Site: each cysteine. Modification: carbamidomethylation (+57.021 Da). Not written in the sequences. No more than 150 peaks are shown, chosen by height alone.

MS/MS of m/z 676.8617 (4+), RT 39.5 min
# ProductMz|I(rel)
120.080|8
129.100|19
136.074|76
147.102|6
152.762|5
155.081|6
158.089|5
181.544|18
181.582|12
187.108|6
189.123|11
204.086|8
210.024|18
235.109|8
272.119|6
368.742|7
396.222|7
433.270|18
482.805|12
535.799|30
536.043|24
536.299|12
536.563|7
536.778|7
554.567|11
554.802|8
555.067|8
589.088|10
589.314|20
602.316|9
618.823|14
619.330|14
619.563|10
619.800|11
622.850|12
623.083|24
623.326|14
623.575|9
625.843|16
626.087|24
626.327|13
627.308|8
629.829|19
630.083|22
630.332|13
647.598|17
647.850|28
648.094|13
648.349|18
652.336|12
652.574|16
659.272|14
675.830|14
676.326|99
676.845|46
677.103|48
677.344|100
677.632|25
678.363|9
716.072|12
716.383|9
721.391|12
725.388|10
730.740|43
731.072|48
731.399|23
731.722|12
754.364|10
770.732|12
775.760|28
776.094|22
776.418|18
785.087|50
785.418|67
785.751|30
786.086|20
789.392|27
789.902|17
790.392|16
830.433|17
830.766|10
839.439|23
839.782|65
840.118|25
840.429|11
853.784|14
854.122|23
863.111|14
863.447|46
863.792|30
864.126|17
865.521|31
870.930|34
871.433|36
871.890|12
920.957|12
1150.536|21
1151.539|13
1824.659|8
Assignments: 136.07 Imm-Y; 189.12 y2; 368.74 b7++; 433.27 b8++; 482.81 b9++; 730.74 b19+++; 731.07 b19+++ iso1; 785.09 b20+++; 785.42 b20+++ iso1; 785.75 b20+++ iso2; 786.09 b20+++ iso3; 789.39 y13++; 839.44 b21+++; 863.11 b22+++; 865.52 b8; 870.93 y14++; 871.43 y14++ iso1
Best candidate: KLRPVAAEVYGTERQPRTHYYAV
Posterior probability: 0.90
Chemical formula: C122H190N36O34; Monoisotopic mass: 2703.4245 Da; Intensity explained: 27%; Source protein: Lactotransferrin (LTF, P02788); Position in protein: 92-114; Measured neutral mass: 2703.418 Da; Order not shown by the fragments: K1-A7, G11-H19

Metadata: organism=Homo sapiens. Endogenous (native) tear fluid peptides were profiled to characterise circulating O-glycopeptides and how O-glycan proximity affects proteolytic cleavage. Tear fluid from two individual donors and one pooled sample was analysed label-free without enzymatic digestion. Experimental condition: material: tear fluid; extract: endogenous peptides (10 kDa filtrate). These are peptides measured without any protease digest. These are HCD spectra acquired on Orbitrap Eclipse.